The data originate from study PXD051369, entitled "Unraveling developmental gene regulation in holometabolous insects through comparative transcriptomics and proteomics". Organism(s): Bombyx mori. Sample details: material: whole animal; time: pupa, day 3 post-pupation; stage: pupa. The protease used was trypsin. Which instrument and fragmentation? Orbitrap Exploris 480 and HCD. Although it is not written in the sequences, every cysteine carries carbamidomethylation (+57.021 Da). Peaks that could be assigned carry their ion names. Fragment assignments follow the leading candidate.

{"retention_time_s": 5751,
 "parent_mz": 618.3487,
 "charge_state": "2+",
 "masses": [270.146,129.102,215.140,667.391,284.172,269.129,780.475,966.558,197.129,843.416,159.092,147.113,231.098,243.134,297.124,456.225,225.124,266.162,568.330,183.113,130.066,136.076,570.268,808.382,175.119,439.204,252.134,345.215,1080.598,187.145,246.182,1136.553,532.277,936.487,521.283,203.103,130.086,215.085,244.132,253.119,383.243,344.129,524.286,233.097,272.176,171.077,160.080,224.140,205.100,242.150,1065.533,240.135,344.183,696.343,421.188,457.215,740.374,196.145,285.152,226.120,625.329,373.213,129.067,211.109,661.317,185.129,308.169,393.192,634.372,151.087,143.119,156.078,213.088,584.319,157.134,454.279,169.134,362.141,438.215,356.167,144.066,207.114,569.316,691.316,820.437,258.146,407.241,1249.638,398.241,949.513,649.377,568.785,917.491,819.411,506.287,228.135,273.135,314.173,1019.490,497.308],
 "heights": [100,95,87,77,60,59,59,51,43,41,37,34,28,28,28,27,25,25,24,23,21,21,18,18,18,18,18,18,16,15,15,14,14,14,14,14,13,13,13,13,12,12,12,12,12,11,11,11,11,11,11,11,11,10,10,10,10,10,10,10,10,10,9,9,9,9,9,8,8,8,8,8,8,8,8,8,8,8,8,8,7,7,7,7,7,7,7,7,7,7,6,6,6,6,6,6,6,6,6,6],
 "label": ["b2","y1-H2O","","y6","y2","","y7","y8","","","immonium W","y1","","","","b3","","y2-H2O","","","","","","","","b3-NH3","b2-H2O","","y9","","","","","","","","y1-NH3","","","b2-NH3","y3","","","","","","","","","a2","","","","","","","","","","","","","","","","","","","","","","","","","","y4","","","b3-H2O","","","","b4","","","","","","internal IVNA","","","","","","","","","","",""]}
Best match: (+42.01)-INWIVNAVHK, more likely than not
Measured neutral mass: 1234.683 Da